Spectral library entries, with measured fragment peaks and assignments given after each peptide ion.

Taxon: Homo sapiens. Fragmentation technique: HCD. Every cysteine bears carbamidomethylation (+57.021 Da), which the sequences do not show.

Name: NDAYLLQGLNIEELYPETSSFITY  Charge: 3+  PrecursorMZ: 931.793
<pre>
119.050[45]
120.081[128] <F immonium>
136.076[547] <Y immonium>
165.055[168]
182.082[519] <y_1+>
187.145[40] <int. IT-CO>
199.108[57] <int. PE-CO>
215.140[113] <int. IT>
227.103[193] <int. PE>
228.135[52] <int. LN>
230.078[194] <b_2+>
235.108[46] <int. AY>
237.124[93]
243.134[58] <int. IE>
259.093[92] <int. EE>
265.119[114] <y_2-H2O+>
276.137[36]
283.130[999] <y_2+>
301.115[407] <b_3+>
310.140[132] <int. PET-H2O>
328.151[268] <int. PET>
348.193[52] <int. AYL>
350.136[39] <int. DAY>
369.180[42]
372.178[82] <int. IEE>
379.162[62]
397.173[115]
398.240[37] <int. GLNI>
405.178[39]
415.184[102] <int. PETS>
432.212[41]
436.181[47] <a_4+>
447.153[42] <b_4-NH3+>
463.221[49] <int. DAYL>
464.178[297] <b_4+>
466.194[138]
484.205[137]
486.219[59] <int. NIEE>
502.216[69] <int. PETSS>
509.275[83]
510.267[40]
526.301[45]
527.288[55]
532.241[61]
536.273[66]
549.268[53] <a_5+>
560.237[102] <b_5-NH3+>
577.262[286] <b_5+>
595.248[37]
599.304[44]
603.277[52]
608.324[43]
613.263[114]
621.289[115]
631.273[256]
637.327[37]
638.319[54]
639.399[43]
645.326[51]
649.284[238] <int. PETSSF>
655.342[52]
656.327[107]
662.353[40] <a_6+>
673.326[97] <b_6-NH3+>
690.347[205] <b_6+>
726.346[45]
734.375[100]
735.365[36]
744.359[97]
762.368[274]
767.356[44]
769.417[55]
784.379[118]
801.383[72] <b_7-NH3+>
802.374[37]
818.406[157] <b_7+>
845.407[106]
858.399[39] <b_8-NH3+>
863.416[153]
875.432[93] <b_8+>
880.440[68]
897.465[127]
925.430[62]
971.488[53] <b_9-NH3+>
988.513[105] <b_9+>
1008.468[42]
1010.551[61]
1026.482[90] <y_9-H2O+>
1044.491[254] <y_9+>
1060.535[53]
1102.558[96] <b_10+>
1173.620[43]
1207.560[46] <y_10+>
1215.640[160] <b_11+>
1344.683[55] <b_12+>
1473.730[140] <b_13+>
1569.805[49]
1586.812[64] <b_14+>
1749.875[51] <b_15+>
1750.879[63] <b_15+ isotope>
</pre>
Assignment confidence: 98%

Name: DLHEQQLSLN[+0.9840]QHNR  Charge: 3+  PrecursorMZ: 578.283
<pre>
101.071[651] <Q immonium>
102.055[191] <E immonium>
110.072[999] <H immonium>
120.081[66]
129.066[221]
129.102[469]
130.086[448]
136.076[142]
147.113[630]
157.061[113]
173.129[129]
175.119[281] <y_1+>
189.087[141]
197.128[56]
201.124[321] <a_2+>
217.082[166]
222.955[67]
225.098[456]
240.098[126]
244.165[52]
249.098[46]
251.150[62]
258.143[45]
260.198[309]
267.110[137]
268.637[122]
269.130[182] <y_4-NH3++>
289.161[189] <y_2+>
304.666[47]
312.149[137]
320.657[57]
326.172[70]
335.154[57] <y_5++>
337.143[75]
348.168[110] <b_3-H2O+>
356.139[360]
366.176[219] <b_3+>
369.199[138]
381.690[154]
391.699[57] <y_6++>
416.199[59]
418.265[141]
426.219[255] <y_3+>
435.229[183]
449.203[56]
461.703[57]
462.203[59]
462.703[62]
463.206[154]
487.181[55]
495.218[150] <b_4+>
496.244[149]
502.243[48] <y_12+++>
519.244[60]
523.227[59] <int. HEQQ>
533.293[171]
537.253[167] <y_4-NH3+>
547.277[46] <y_9-NH3++>
553.754[54]
554.277[517] <y_4+>
562.265[49]
597.777[49]
602.205[660]
606.321[58]
623.277[248] <b_5+>
633.310[151]
634.313[215]
640.302[124]
652.283[58] <y_5-NH3+>
661.349[139]
662.790[52]
669.307[466] <y_5+>
671.300[125]
673.280[50]
693.351[51]
697.369[171]
701.266[255]
718.291[59]
723.337[50] <a_6+>
735.820[65]
751.340[390] <b_6+>
762.391[197]
763.382[46]
764.385[56]
782.393[330] <y_6+>
783.385[60]
808.421[49]
826.412[223]
849.426[73]
852.387[123] <y_7-NH3+>
864.416[64] <b_7+>
869.422[581] <y_7+>
870.437[250]
871.424[49]
906.449[296]
933.434[45] <b_8-H2O+>
934.433[49] <b_8-NH3+>
939.499[56]
951.454[55] <b_8+>
982.501[65] <y_8+>
</pre>
Assignment confidence: 98%